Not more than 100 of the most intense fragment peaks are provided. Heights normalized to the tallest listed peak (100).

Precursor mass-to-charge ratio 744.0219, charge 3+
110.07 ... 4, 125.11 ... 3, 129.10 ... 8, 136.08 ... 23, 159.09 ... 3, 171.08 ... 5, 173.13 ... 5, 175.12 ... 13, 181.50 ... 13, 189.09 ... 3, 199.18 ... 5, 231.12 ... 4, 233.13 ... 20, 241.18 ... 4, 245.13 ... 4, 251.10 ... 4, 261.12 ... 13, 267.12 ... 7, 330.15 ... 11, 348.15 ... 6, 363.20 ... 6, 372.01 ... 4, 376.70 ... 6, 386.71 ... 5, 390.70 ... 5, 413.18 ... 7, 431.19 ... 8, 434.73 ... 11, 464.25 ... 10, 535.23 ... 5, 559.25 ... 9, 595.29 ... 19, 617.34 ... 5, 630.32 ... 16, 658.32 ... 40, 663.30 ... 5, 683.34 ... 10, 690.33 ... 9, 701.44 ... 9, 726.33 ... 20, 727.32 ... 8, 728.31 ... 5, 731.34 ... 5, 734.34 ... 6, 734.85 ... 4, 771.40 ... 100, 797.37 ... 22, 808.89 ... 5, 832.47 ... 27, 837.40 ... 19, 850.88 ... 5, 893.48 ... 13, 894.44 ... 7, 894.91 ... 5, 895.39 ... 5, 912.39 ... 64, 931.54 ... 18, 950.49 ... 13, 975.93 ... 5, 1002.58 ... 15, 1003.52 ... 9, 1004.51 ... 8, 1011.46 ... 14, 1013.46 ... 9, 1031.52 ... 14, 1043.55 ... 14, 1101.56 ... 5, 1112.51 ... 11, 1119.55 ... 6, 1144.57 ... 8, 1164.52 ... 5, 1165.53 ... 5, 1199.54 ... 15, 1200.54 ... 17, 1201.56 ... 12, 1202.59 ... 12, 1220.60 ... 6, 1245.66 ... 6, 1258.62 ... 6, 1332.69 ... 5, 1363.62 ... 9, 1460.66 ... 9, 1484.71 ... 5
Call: RDETGVLPYSTVDAMMTTSR [99%]
Modified residues: none
Elemental formula: C92H152N26O34S2
Bonds covered: 14 of 19
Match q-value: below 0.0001
Species: Toxoplasma gondii
Observed mass: 2229.044 Da
Stretches of unproven order: R1-G5, T18-S19
Annotated peaks: 136.08 [imm(Y)], 171.08 [int(ST-18)], 175.12 [y1], 189.09 [int(ST)], 233.13 [int(PY-28)], 245.13 [y2-17], 251.10 [int(YS)], 261.12 [int(PY)], 363.20 [y3], 434.73 [b8^2+], 464.25 [y4], 559.25 [b5], 595.29 [y5], 630.32 [a6], 658.32 [b6], 663.30 [int(PYSTVD)], 726.33 [y6], 771.40 [b7], 797.37 [y7], 912.39 [y8], 1003.52 [a9], 1011.46 [y9], 1031.52 [b9], 1112.51 [y10], 1199.54 [y11], 1200.54 [y11 isotope]

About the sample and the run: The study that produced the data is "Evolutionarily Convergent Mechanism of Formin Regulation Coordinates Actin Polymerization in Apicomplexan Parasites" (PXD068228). Sample from Toxoplasma gondii ME49. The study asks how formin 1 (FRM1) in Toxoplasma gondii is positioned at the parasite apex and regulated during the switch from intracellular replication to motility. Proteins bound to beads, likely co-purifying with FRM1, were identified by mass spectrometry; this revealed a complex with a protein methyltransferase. Sample details: strain: ME49; extract: in-gel tryptic digest. Digestion enzyme: trypsin. Spectra were acquired on Orbitrap Eclipse.